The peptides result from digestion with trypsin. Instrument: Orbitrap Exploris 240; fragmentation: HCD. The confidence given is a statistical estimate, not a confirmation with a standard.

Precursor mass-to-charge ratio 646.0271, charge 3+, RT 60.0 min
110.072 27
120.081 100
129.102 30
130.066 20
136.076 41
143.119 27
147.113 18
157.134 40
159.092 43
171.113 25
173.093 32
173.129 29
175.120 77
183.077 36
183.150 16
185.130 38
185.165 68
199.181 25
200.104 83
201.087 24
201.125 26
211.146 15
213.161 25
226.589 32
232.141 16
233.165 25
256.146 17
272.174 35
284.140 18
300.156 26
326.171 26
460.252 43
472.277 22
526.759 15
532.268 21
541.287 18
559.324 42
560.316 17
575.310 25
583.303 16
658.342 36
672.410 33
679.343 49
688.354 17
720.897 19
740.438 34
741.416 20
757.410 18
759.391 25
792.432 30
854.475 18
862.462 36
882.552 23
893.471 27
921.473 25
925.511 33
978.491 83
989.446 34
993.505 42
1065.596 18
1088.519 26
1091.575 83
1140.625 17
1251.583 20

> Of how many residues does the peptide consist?
Residues: 17.

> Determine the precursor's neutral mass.
It is 1935.059 Da, since (m/z − 1.00728) × 3 gives that value.

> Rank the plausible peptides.
VLPWDGKEEPLLVVADR - 99%

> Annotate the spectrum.
159.09  imm. W
175.12  y1
185.17  a2
213.16  b2
460.25  y4
559.32  y5
575.31  y15(3+)
672.41  y6
720.90  y13(2+)
862.46  y15(2+)
882.55  y8
1140.63  y10